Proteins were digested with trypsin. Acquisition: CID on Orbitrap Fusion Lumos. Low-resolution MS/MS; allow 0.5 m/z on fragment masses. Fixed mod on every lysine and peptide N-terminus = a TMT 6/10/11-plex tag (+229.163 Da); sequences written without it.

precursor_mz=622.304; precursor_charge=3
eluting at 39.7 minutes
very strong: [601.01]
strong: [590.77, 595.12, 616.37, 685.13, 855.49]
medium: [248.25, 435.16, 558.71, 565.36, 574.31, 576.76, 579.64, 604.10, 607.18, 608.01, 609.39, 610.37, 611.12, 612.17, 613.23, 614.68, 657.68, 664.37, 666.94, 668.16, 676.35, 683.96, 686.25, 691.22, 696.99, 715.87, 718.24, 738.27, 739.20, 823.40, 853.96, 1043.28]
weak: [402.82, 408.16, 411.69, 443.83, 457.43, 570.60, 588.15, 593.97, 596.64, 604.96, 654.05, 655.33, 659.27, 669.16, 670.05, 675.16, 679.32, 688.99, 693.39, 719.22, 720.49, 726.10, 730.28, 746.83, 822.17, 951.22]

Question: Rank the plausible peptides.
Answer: GVAM(ox)NPVEHPFGGGNH
Confidence: secure, 99%

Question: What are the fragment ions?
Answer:
y(8)^2 411.69
y(11)-18^2 565.36
y(11)^2 574.31
y(6) 588.15
b(9)^2 590.77
b(4) 604.10
p-18^3 616.37
y(7) 685.13
y(7)+i 686.25
b(5) 718.24
b(5)+i 719.22
y(8) 822.17
b(15)^2 855.49
y(9) 951.22
b(8) 1043.28

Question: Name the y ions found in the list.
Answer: y6, y7, y8, y9 and y11.